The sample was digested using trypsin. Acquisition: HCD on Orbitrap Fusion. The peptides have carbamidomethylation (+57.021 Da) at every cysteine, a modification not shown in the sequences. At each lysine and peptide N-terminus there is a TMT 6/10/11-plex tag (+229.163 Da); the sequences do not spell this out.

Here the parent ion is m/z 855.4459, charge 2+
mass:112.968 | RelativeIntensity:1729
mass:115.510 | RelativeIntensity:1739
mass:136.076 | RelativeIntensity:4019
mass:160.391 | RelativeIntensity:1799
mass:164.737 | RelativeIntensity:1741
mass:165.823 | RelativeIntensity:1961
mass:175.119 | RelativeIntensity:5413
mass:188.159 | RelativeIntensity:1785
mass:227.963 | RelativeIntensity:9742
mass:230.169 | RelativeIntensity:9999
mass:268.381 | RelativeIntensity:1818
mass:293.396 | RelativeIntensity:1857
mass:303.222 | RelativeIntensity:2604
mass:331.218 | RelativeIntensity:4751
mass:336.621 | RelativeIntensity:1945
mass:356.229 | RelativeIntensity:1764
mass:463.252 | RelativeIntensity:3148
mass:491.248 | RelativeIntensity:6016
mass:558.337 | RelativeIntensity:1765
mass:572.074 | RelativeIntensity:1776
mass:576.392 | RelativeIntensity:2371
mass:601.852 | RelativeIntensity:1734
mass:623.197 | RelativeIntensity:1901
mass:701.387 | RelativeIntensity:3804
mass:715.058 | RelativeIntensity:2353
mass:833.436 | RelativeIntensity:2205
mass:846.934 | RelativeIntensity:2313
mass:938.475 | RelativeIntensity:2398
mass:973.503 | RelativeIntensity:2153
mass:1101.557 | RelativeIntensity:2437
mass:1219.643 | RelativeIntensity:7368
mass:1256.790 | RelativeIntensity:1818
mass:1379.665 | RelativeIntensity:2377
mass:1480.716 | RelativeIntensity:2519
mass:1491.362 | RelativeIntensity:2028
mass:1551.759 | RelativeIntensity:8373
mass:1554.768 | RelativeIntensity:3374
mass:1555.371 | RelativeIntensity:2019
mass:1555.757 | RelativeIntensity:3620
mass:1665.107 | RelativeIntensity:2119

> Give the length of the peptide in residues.
13 residues long.

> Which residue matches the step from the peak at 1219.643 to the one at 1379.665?
The gap comes to 160.022. The residue that fits is cysteine (C) with carbamidomethylation, residue mass 160.031.

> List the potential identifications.
TCPLANSQYATVR, 99%

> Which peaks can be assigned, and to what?
y1 = 175.119; y8 = 938.475; y11 = 1219.643; y12 = 1379.665; b1 = 331.218; b2 = 491.248; b4 = 701.387; b7 = 973.503; b8 = 1101.557; a1 = 303.222; a2 = 463.252; parent-NH3++ = 846.934; imm Y = 136.076; intact tag = 230.169